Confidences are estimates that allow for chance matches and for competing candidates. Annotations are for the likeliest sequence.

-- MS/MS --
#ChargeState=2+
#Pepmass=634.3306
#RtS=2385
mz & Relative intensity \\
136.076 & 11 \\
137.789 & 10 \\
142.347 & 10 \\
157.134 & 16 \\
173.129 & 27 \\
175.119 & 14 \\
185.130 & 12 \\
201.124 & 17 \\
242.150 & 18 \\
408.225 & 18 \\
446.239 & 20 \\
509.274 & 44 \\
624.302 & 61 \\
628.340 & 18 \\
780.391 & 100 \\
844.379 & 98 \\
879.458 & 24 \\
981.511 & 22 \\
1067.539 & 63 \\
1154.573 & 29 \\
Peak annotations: 408.225 -> y3, 509.274 -> y4, 624.302 -> y5, 780.391 -> y6, 879.458 -> y7, 1067.539 -> y9, 1154.573 -> y10, 201.124 -> b2, 173.129 -> a2
Best match: LSSTVK[+27.9949]DTNFK
Estimated confidence: highly likely, 90%
Mods: formylation on K6
Intensity explained: 61%
Bond coverage: 7 of 10
Species: Mus musculus

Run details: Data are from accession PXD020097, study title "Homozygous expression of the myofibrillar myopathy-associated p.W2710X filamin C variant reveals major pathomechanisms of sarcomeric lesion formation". Biological source: Mus musculus. Recorded for this sample: material: soleus muscle fiber sarcoplasm, laser-microdissected; extract: tryptic digest. The proteins underwent trypsin digestion. Mass spectrometer: Q Exactive.